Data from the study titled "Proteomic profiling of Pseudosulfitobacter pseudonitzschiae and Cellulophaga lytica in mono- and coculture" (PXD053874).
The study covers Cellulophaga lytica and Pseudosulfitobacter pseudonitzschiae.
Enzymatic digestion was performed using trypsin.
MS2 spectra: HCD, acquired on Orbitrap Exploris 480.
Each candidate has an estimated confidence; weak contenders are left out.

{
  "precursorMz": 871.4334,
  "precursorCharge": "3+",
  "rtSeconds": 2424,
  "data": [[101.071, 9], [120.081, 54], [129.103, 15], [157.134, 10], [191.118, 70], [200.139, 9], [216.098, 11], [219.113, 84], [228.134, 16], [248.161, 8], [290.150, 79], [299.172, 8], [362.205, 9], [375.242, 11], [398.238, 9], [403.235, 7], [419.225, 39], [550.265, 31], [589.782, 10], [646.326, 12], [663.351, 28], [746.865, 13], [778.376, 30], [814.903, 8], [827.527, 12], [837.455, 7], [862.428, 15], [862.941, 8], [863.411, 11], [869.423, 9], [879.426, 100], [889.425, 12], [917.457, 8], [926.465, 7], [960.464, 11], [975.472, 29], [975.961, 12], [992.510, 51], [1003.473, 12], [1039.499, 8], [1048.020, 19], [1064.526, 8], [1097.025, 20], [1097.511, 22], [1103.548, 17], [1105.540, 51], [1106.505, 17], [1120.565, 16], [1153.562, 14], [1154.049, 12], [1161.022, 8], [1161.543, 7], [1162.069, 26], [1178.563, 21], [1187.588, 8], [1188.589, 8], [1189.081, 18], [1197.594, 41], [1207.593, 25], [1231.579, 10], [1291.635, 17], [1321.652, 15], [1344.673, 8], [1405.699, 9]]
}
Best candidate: AFAIDQDRFNLNSQITDLMGNTK, probability 99%
Molecular formula: C112H178N32O38S
Backbone bonds with an ion: 20 of 22
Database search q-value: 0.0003
Source protein: Putative outer membrane protein (Celly_1932, F0RD54)
Location: 364-386
Taxon: Cellulophaga lytica
Observed mass: 2611.278 Da
Assigned peaks:
  248.161 y2
  362.205 y3
  419.225 y4
  550.265 y5
  663.351 y6
  778.376 y7
  879.426 y8
  992.510 y9
  1120.565 y10
  1207.593 y11
  1321.652 y12
  926.465 y16++
  1048.020 y18++
  1105.540 y19++
  1162.069 y20++
  1197.594 y21++
  219.113 b2
  290.150 b3
  403.235 b4
  646.326 b6
  917.457 b8
  1064.526 b9
  1178.563 b10
  589.782 b10++
  1291.635 b11
  1405.699 b12
  746.865 b13++
  975.472 b17++
  129.103 y1-H2O
  1103.548 y10-NH3
  1039.499 y18-NH3++
  1097.025 y19-NH3++
  1153.562 y20-NH3++
  1188.589 y21-H2O++
  1189.081 y21-NH3++
  1161.543 b10-NH3
  191.118 a2
  375.242 a4
  200.139 NL-CO internal
  216.098 SQ internal
  228.134 NL internal
  101.071 imm(Q)
  120.081 imm(F)